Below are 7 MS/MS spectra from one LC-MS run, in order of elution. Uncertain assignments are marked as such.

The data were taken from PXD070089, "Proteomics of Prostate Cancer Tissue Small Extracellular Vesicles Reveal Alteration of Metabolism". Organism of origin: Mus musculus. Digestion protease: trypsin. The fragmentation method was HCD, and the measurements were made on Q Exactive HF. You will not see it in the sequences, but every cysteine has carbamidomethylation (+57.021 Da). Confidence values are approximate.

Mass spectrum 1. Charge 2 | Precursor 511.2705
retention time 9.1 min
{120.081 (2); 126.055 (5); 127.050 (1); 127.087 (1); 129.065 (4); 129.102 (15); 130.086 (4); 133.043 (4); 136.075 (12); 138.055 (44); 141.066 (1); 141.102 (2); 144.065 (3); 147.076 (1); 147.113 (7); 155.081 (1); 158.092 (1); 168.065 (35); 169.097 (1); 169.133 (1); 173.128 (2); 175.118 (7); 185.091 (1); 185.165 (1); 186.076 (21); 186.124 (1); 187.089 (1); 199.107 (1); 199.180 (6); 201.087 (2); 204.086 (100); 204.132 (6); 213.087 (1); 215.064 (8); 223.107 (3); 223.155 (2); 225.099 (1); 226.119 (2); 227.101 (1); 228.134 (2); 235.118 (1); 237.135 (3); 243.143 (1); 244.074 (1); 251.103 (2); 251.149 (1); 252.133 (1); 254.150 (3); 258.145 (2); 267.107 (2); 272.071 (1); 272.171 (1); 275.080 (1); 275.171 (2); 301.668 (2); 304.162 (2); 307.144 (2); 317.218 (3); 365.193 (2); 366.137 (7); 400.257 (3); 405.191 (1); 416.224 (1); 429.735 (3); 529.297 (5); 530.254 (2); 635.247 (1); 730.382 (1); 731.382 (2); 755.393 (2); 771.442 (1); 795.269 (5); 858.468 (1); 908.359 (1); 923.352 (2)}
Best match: YSNKPDLGK, 90%
Elemental formula: C45H72N12O15; Precursor mass error: +2.4 ppm; Protein match: Collagen alpha-6(VI) chain (Col6a6, Q8C6K9); Taxon: Mus musculus; Stretches of unproven order: N3-K4, P5-D6
Peaks accounted for:
y1: 147.113
y2: 204.132
y3: 317.218
y5: 529.297
y7: 771.442
y8: 858.468
y8^2: 429.735
b2: 251.103
y1-18: 129.102
y1-17: 130.086
y2-18: 186.124
a2: 223.107
Imm-Y: 136.075

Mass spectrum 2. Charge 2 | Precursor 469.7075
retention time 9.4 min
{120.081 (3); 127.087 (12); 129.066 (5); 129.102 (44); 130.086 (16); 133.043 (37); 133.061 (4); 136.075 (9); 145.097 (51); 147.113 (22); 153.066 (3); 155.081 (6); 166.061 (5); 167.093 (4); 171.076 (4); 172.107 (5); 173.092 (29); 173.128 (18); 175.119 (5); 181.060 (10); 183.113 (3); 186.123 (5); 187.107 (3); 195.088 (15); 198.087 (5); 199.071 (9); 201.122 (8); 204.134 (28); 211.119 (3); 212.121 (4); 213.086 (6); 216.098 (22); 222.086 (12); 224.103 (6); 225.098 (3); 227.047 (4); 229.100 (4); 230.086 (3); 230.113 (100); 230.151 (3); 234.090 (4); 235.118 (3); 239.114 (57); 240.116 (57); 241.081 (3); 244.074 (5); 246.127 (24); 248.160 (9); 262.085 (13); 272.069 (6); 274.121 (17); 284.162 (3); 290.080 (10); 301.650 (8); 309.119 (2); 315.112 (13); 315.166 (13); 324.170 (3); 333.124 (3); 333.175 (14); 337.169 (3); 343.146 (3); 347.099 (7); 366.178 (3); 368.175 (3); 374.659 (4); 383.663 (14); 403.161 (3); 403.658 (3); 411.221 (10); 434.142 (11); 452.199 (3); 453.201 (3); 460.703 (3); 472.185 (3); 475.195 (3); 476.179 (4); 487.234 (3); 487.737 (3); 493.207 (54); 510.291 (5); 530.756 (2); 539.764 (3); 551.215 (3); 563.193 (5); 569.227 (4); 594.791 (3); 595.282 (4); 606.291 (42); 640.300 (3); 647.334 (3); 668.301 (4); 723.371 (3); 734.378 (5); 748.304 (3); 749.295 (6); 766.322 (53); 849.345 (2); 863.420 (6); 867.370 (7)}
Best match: ATCLCEGK, 99%
Elemental formula: C36H63N11O14S2; Precursor mass error: +0.8 ppm; Protein match: Cysteine-rich secretory protein 1 (Crisp1, Q03401); Taxon: Mus musculus; Stretches of unproven order: none
Peaks accounted for:
y1: 147.113
y2: 204.134
y3: 333.175
y4: 493.207
y5: 606.291
y6: 766.322
y6^2: 383.663
y7: 867.370
b2: 173.092
b3: 333.124
y1-18: 129.102
y1-17: 130.086
y2-18: 186.123
y2-17: 187.107
y3-18: 315.166
y4-18: 475.195
y4-17: 476.179
y6-18: 748.304
y6-17: 749.295
y6-18^2: 374.659
b2-18: 155.081
b3-18: 315.112
a2: 145.097
precursor-18^2: 460.703
internal CEG: 347.099
internal LCE: 403.161
internal CLCE: 563.193
Imm-C(cam): 133.043

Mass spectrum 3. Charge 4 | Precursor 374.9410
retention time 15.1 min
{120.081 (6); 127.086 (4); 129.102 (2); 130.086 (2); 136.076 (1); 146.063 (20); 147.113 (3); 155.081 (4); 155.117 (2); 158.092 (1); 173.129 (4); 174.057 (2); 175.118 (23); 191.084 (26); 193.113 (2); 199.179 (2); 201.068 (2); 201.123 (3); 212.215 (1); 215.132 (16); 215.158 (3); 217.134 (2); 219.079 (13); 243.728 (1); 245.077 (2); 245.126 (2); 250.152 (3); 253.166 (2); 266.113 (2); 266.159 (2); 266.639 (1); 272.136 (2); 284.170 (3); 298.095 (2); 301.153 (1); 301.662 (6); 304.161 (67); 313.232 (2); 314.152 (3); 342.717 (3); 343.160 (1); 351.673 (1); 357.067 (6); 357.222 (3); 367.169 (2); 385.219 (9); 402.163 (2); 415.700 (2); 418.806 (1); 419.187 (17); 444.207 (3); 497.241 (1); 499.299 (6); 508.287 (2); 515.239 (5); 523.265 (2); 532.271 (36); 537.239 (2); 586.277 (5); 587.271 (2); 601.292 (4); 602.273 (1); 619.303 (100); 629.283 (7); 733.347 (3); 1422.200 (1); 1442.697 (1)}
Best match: IRDPQGPFAACHK, 90%
Elemental formula: C65H101N21O18S; Precursor mass error: -0.3 ppm; Protein match: Mucin-2 (Fcgbpl1, E9PVG8); Taxon: Mus musculus; Stretches of unproven order: I1-D3, P4-G6
Peaks accounted for:
y1: 147.113
y2: 284.170
y3: 444.207
y4: 515.239
y5: 586.277
y6: 733.347
y6^2: 367.169
y7^2: 415.700
b3: 385.219
b3^2: 193.113
y1-18: 129.102
y1-17: 130.086
y2-18: 266.159
b2-17: 253.166
b2-17^2: 127.086
a3: 357.222
Imm-F: 120.081

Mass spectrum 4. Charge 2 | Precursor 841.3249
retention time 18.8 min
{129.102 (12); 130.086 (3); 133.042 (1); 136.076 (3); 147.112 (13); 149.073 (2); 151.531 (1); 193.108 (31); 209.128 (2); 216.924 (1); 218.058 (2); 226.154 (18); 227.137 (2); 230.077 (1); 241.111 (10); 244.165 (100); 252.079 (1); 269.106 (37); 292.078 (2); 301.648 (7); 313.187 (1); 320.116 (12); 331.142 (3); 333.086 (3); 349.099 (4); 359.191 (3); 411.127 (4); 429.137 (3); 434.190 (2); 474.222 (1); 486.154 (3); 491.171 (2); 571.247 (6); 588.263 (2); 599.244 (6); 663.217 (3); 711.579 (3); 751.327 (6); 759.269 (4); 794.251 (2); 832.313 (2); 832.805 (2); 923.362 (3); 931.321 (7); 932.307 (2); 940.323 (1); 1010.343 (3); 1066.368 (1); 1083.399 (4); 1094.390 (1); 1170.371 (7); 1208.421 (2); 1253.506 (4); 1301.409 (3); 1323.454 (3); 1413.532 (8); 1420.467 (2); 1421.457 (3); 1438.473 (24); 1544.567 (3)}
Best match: HMCGLCGDYNDDPK, 99%
Elemental formula: C67H100N20O25S3; Precursor mass error: +1.3 ppm; Protein match: Mucin-2 (Fcgbpl1, E9PVG8); Taxon: Mus musculus; Stretches of unproven order: G7-D8
Peaks accounted for:
y1: 147.112
y2: 244.165
y3: 359.191
y4: 474.222
y5: 588.263
y6: 751.327
y8: 923.362
y9: 1083.399
y11: 1253.506
y12: 1413.532
y13: 1544.567
b2: 269.106
b3: 429.137
b4: 486.154
b5: 599.244
b6: 759.269
b8: 931.321
b9: 1094.390
b10: 1208.421
b11: 1323.454
b12: 1438.473
y1-18: 129.102
y1-17: 130.086
y2-18: 226.154
y2-17: 227.137
y9-17: 1066.368
b3-18: 411.127
b12-18: 1420.467
b12-17: 1421.457
a2: 241.111
a5: 571.247
precursor-18^2: 832.313
precursor-17^2: 832.805
internal CG: 218.058
internal ND: 230.077
internal MC: 292.078
internal CGL: 331.142
internal CGD: 333.086
internal MCG: 349.099
internal CGLC: 491.171
Imm-C(cam): 133.042
Imm-Y: 136.076

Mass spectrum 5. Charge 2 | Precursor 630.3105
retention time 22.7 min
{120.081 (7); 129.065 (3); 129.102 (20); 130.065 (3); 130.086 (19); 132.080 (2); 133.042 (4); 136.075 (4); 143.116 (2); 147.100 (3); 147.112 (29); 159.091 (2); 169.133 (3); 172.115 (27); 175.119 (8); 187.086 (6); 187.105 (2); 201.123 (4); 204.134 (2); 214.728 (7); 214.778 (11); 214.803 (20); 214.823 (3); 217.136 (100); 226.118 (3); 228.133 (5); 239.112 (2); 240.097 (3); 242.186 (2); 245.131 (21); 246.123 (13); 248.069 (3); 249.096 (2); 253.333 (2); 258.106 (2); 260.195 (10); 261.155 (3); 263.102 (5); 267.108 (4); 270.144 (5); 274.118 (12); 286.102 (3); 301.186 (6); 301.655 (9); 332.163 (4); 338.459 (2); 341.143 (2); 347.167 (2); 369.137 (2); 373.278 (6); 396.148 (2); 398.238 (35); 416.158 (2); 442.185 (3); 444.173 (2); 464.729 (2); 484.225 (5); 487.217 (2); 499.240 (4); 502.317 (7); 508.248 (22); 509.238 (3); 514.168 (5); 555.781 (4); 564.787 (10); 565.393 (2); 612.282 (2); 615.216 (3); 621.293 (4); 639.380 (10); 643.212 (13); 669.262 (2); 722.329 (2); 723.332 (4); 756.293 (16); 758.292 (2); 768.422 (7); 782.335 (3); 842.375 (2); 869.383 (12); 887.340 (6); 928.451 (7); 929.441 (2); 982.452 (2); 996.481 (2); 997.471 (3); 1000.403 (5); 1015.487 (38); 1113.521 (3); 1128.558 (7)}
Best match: MLSCEHELLK, 99%
Elemental formula: C53H90N14O17S2; Precursor mass error: +1.2 ppm; Protein match: Cysteine-rich secretory protein 1 (Crisp1, Q03401); Taxon: Mus musculus; Stretches of unproven order: none
Peaks accounted for:
y1: 147.112
y2: 260.195
y3: 373.278
y4: 502.317
y5: 639.380
y6: 768.422
y7: 928.451
y7^2: 464.729
y8: 1015.487
y8^2: 508.248
y9: 1128.558
y9^2: 564.787
b2: 245.131
b3: 332.163
b6: 758.292
b7: 887.340
b7^2: 444.173
y1-18: 129.102
y1-17: 130.086
y2-18: 242.186
y8-18: 997.471
y8-18^2: 499.240
y9-18^2: 555.781
a2: 217.136
precursor-18^2: 621.293
internal LS: 201.123
internal EH-28: 239.112
internal SC: 248.069
internal EH-18: 249.096
internal EH: 267.108
internal EHE: 396.148
internal SCEH: 514.168
Imm-C(cam): 133.042

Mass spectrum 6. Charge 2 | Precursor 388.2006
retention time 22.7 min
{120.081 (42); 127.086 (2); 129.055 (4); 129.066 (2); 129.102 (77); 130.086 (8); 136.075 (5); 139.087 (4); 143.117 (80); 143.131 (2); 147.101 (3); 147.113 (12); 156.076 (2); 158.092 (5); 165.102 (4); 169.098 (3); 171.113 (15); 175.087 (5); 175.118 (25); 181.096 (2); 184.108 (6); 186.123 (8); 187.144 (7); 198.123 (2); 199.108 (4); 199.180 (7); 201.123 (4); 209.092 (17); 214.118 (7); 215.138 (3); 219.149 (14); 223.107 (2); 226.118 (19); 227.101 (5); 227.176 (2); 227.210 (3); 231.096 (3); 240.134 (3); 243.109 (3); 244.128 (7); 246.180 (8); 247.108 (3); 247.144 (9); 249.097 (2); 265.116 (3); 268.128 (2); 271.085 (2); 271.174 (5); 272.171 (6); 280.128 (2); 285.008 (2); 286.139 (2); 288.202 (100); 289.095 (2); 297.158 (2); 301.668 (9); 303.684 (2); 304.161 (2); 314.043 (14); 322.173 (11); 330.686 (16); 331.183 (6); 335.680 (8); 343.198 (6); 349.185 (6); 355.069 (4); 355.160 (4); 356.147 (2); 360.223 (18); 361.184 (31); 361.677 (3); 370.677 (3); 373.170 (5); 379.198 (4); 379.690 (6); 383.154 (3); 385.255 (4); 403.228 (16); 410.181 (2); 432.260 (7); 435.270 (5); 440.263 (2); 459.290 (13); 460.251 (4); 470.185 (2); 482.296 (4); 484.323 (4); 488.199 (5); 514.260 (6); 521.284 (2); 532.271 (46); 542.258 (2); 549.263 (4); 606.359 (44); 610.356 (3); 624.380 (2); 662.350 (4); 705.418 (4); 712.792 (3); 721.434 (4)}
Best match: SGVEDLR, 80%
Peaks accounted for:
y1: 175.118
y2: 288.202
y3: 403.228
y4: 532.271
b3: 244.128
b4: 373.170
b5: 488.199
y1-17: 158.092
y2-17: 271.174
y4-18: 514.260
y6-18^2: 335.680
b3-18: 226.118
b4-18: 355.160
b5-18: 470.185
precursor-18^2: 379.198
precursor-17^2: 379.690
internal GVE-18: 268.128
internal GVE: 286.139

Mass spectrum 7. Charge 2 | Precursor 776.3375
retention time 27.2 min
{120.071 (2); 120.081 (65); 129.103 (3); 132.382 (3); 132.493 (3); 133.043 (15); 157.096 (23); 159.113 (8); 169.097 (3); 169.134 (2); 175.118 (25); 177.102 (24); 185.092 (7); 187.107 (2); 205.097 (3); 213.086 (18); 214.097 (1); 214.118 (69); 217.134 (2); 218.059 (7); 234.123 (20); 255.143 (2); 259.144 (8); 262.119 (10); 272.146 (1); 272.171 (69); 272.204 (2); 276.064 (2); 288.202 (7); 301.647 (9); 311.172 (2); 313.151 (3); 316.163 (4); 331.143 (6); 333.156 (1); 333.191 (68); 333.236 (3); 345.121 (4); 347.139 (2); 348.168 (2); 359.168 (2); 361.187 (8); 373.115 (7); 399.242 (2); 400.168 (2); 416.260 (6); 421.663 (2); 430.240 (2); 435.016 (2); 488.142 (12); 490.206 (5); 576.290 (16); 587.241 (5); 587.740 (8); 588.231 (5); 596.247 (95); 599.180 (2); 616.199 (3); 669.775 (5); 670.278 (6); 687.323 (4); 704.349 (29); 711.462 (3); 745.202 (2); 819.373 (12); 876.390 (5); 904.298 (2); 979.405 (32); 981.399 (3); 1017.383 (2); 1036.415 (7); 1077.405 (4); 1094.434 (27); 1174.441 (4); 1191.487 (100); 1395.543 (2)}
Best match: VGGFPDCDQCQLR, 99%
Elemental formula: C63H98N20O22S2; Precursor mass error: -0.1 ppm; Protein match: Mucin-2 (Fcgbpl1, E9PVG8); Taxon: Mus musculus; Stretches of unproven order: V1-G2
Peaks accounted for:
y1: 175.118
y2: 288.202
y3: 416.260
y4: 576.290
y5: 704.349
y6: 819.373
y7: 979.405
y7^2: 490.206
y8: 1094.434
y9: 1191.487
y9^2: 596.247
y10^2: 669.775
b2: 157.096
b3: 214.118
b4: 361.187
y5-17: 687.323
y8-17: 1077.405
y9-18^2: 587.241
a2: 129.103
a4: 333.191
internal GF-28: 177.102
internal PD-28: 185.092
internal GF: 205.097
internal PD: 213.086
internal GGF: 262.119
internal DC: 276.064
internal GGFP: 359.168
internal PDC: 373.115
internal PDCD: 488.142
internal PDCDQ: 616.199
Imm-F: 120.081
Imm-C(cam): 133.043
y10^2 13C: 670.278